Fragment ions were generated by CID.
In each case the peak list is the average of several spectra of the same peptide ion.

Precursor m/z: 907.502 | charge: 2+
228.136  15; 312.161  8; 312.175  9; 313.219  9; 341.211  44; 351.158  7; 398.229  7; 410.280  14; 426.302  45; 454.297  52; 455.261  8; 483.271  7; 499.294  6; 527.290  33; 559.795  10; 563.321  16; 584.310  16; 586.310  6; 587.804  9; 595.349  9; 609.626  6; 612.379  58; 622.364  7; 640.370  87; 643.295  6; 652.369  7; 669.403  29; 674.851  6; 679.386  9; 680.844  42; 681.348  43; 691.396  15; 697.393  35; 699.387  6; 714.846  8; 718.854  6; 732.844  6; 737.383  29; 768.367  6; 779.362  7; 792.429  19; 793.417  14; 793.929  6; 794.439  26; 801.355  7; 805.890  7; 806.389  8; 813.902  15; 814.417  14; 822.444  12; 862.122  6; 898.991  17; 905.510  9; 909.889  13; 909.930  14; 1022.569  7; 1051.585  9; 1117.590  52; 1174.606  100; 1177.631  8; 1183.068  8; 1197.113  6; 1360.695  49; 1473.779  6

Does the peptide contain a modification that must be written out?
No modifications to list.

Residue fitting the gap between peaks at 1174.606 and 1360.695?
Gap: 186.089 | Match: tryptophan (W) | Residue mass: 186.079

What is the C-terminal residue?
R (arginine).

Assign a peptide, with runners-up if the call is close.
1. GIGLLWGPDITQQFLR: 0.99

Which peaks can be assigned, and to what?
- 1174.606: y10+
- 640.370: b6+
- 612.379: a6+
- 1117.590: y9+
- 454.297: b5+
- 1360.695: y11+
- 426.302: a5+
- 341.211: b4+
- 681.348: y11++ 13C
- 680.844: y11++
- 697.393: b7+
- 669.403: a7+
- 737.383: y12++
- 794.439: b8+
- 792.429: y6+
- 898.991: parent-NH3++
- 563.321: y4+
- 228.136: b3+
- 813.902: y14-NH3++
- 691.396: y5+
- 814.417: y14-NH3++ 13C
- 822.444: y14++
- 587.804: y10++
- 313.219: a4+
- 679.386: b7-H2O+
- 905.510: y7+
- 622.364: b6-H2O+
- 1022.569: b10+
- 793.929: y13++
- 1473.779: y12+

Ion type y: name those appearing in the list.
y4, y5, y6, y7, y9, y10, y11, y12, y13 and y14.

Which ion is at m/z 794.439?
You are looking at b8+ at m/z 794.439, which corresponds to the first 8 residues (GIGLLWGP), charge 1+.

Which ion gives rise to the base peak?
m/z 1174.606 is due to y10+, that is, the last 10 residues (GPDITQQFLR), charge 1+.

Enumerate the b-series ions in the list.
b3, b4, b5, b6, b7, b8 and b10.